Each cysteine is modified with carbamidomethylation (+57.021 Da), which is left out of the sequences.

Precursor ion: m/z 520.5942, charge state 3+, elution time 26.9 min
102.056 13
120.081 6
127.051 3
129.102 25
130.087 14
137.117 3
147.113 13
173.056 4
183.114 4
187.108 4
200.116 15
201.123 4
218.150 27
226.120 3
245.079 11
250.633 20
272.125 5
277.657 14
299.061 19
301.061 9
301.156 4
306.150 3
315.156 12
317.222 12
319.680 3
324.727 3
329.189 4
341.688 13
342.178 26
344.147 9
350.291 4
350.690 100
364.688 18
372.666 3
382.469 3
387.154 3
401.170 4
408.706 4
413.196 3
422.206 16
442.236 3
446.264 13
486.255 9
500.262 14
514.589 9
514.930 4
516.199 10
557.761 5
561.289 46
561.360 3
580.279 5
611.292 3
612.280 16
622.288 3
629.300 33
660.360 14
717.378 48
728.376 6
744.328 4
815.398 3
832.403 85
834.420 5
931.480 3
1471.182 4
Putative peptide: [+43.0058]-RKGDEVDGVDEVAK (prob. 99%)
PTMs: carbamylation on the N-terminus; Chemical formula: C63H106N20O26; Precursor mass error: +1.3 ppm; Intensity explained: 66%; Bonds covered: 11 of 13; Protein: Poly [ADP-ribose] polymerase 1 (PARP1, P09874); Location: 208-221; Measured neutral mass: 1558.761 Da; Order not fixed by the main ion series: K2-D4
Assigned peaks: 147.113 [y1 +K], 218.150 [y2 +A], 317.222 [y3 +V], 446.264 [y4 +E], 561.289 [y5 +D], 660.360 [y6 +V], 717.378 [y7 +G], 832.403 [y8 +D], 931.480 [y9 +V], 200.116 [b1 +[+43.0058]-R], 500.262 [b4 +KGD], 250.633 [b4++], 629.300 [b5 +E], 315.156 [b5++], 728.376 [b6 +V], 364.688 [b6++], 422.206 [b7++ +D], 557.761 [b10++ +GVD], 622.288 [b11++ +E], 129.102 [y1-H2O], 130.087 [y1-NH3], 201.123 [y2-NH3], 815.398 [y8-NH3], 611.292 [b5-H2O], 612.280 [b5-NH3], 306.150 [b5-H2O++], 413.196 [b7-H2O++], 514.589 [precursor-H2O+++], 514.930 [precursor-NH3+++], 173.056 [internal GD], 245.079 [internal DE], 272.125 [internal VDG], 344.147 [internal DEV], 387.154 [internal DGVD], 401.170 [internal GDEV], 102.056 [Imm-E]

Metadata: The sample was obtained from Homo sapiens. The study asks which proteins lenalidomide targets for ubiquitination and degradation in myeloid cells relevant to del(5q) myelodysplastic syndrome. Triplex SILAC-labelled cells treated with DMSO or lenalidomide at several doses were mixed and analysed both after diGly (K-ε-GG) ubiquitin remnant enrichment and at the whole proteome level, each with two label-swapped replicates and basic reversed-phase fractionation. Experimental condition: extract: whole proteome; method: triplex SILAC (light/medium/heavy), basic reversed-phase fractionation, Q Exactive; silac mix: light DMSO, medium lenalidomide 1 uM, heavy lenalidomide 10 uM; fraction: 04. The digest was prepared with trypsin. Peptide fragmentation: HCD.